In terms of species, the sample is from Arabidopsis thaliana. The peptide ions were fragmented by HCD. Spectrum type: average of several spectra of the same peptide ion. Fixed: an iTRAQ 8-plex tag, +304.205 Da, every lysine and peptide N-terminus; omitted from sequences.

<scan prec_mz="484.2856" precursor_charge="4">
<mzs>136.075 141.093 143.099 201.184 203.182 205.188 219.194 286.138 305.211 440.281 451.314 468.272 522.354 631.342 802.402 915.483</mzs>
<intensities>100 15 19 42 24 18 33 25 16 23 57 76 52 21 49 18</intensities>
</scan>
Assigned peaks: 451.314 y1 +K | 522.354 y2 +A | 468.272 b1 +Y | 631.342 b2 +Y | 802.402 b4 +NG | 915.483 b5 +L | 440.281 a1 | 286.138 internal IDG | 136.075 Imm-Y | 305.211 intact tag
Candidates:
* YYNGLIDGLVAK [secure, 99%]
Modifications: only the fixed ones; Molecular formula: C76[13C]14H144N20[15N]2O24; Calculated monoisotopic mass: 1933.1134 Da; Explained intensity: 74%; Protein: Myrosinase 1 (TGG1, P37702); Residues: 138-149; Order not fixed by the main ion series: N3-G4, I6-V10